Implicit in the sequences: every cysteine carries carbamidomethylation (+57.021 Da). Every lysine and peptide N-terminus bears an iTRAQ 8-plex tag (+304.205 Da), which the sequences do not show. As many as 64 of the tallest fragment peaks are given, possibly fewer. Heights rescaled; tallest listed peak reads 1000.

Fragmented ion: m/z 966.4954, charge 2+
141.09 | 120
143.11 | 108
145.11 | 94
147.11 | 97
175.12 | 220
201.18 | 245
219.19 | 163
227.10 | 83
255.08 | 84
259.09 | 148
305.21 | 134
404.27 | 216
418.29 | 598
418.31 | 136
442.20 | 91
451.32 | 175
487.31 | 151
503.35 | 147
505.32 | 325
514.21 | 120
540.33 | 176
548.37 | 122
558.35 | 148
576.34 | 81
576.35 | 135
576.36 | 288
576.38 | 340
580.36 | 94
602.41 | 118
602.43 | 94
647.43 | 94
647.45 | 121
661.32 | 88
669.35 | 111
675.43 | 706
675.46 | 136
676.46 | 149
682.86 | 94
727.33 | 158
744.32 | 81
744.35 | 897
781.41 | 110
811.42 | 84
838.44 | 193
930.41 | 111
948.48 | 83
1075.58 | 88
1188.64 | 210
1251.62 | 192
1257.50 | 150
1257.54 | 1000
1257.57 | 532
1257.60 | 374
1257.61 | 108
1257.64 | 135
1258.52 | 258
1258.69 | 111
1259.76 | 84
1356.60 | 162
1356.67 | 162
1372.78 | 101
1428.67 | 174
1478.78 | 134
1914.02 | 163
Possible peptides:
  LSAVPETADMFYQR [0.99]
Modified residues: only the fixed ones | Formula: C79[13C]7H134N21[15N]O26S | Precursor error: -0.2 ppm | Bonds covered: 7 of 13 | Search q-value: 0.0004 | Observed mass: 1930.976 Da | Order not fixed by the main ion series: P5-T7, A8-D9, M10-Q13
Peaks accounted for:
175.12: y1
744.35: y5
930.41: y7
1257.54: y10
418.29: b1
505.32: b2
576.36: b3
675.43: b4
1188.64: b9
487.31: b2-18
558.35: b3-18
548.37: a3
514.21: int PETAD
305.21: tag ion

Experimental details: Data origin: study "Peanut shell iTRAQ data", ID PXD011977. This sample is of Arachis hypogaea origin. Experimental condition: run type: fraction series; material: shell; extract: high-pH reversed-phase peptide fraction; itraq channels: mixed treatment conditions. Enzyme used for proteolysis: trypsin. The spectra were recorded on TripleTOF 5600.